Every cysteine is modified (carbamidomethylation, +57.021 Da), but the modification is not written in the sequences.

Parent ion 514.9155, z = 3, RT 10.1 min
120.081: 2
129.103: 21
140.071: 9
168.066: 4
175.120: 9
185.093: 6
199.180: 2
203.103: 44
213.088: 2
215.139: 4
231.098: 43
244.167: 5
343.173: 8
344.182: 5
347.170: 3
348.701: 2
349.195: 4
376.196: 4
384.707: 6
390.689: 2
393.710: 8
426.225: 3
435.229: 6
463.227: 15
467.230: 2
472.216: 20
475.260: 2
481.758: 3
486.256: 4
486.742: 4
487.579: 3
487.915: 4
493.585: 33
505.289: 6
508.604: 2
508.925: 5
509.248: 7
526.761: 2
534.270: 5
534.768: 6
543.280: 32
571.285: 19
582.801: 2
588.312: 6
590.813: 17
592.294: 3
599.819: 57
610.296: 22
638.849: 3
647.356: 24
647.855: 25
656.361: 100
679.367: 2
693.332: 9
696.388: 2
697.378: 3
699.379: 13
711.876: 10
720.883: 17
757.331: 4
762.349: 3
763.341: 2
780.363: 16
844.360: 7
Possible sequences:
  RADEVKSM[Oxidation]FSSNR (confidence 0.99)
Mods: oxidation on M8
Formula: C62H103N21O23S
Calculated monoisotopic mass: 1541.7256 Da
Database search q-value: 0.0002
Protein: Histone-lysine N-methyltransferase EZH2 (EZH2, Q15910)
Residues: 34-46
Residues whose order the peaks leave open: R1-D3, S11-N12
Peak labels: immonium F (120.081); y1 (175.120); b3 (343.173); y3 (376.196); b7-H2O 2+ (384.707); b7 2+ (393.710); y4 (463.227); b8 2+ (467.230); b4 (472.216); prec-CH4SO 3+ (493.585); b5 (571.285); y5 (610.296); y6-CH4SO (693.332); b6 (699.379); y6 (757.331); y7-CH4SO (780.363); y7 (844.360)

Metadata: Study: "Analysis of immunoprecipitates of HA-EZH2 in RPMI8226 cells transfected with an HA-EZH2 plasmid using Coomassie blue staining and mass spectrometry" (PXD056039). Source organism: Homo sapiens. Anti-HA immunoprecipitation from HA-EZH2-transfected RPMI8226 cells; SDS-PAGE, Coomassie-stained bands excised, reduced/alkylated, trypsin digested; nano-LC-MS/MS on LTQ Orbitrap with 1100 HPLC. Recorded for this sample: strain: RPMI8226; material: myeloma cell line immunoprecipitate; genotype: transfected with HA-EZH2 plasmid; treatment: anti-HA immunoprecipitation (bait HA-EZH2); extract: anti-HA immunoprecipitate, SDS-PAGE gel band, trypsin digest. Digestion of the proteins employed trypsin. Measured on LTQ Orbitrap (HCD).